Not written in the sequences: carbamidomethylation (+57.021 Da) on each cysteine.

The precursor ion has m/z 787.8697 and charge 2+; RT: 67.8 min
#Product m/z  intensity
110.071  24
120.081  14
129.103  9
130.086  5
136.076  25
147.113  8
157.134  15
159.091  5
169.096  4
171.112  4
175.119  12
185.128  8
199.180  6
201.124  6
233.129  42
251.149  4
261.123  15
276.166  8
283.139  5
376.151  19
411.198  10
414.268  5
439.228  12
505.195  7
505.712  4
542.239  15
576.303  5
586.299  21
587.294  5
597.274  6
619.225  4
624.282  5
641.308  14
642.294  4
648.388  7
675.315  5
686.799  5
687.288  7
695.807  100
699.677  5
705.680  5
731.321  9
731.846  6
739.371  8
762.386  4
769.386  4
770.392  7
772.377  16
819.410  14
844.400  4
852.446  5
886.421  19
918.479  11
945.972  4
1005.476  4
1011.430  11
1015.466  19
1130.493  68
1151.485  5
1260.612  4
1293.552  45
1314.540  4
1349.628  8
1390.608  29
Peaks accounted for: y1 +R 175.119; y2 +T 276.166; y3 +Y 439.228; y4 +F 586.299; y5 +W 772.377; y6 +N 886.421; y7 +E 1015.466; y8 +D 1130.493; y9 +Y 1293.552; y10 +P 1390.608; y10 2+ 695.807; y11 2+ +A 731.321; b2 +LA 185.128; y10-H2O 2+ 686.799; y10-NH3 2+ 687.288; a2 157.134; internal AP 169.096; internal PY-CO 233.129; internal PY 261.123; internal PYD 376.151; internal PYDE 505.195; immonium F 120.081; immonium Y 136.076; immonium W 159.091
Top candidate: LAPYDENWFYTR (almost certain, 99%)
Modified residues: none | Formula: C75H99N17O21 | Organism: Mus musculus | Precursor neutral mass: 1573.725 Da | Termini: one end was not made by the enzyme | Residues whose order the peaks leave open: none

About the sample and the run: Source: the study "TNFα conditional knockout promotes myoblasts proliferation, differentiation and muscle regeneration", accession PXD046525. The sample was prepared from Mus musculus. Nuclear/cytoplasmic protein kit extraction, sonication, acetone precipitation, trypsin digestion, DTT/IAA; nanoLC (EASY-nLC 1200, 25 cm C18, 90 min gradient) on Orbitrap Exploris 480 with FAIMS (-45/-65 V), DDA top-25 HCD. Experimental condition: material: primary myoblasts; genotype: floxed control (Tnf flox); time: 2 days differentiation; extract: cytoplasmic protein fraction. The enzyme used for digestion was trypsin. MS/MS on Orbitrap Exploris 480, fragmentation by HCD.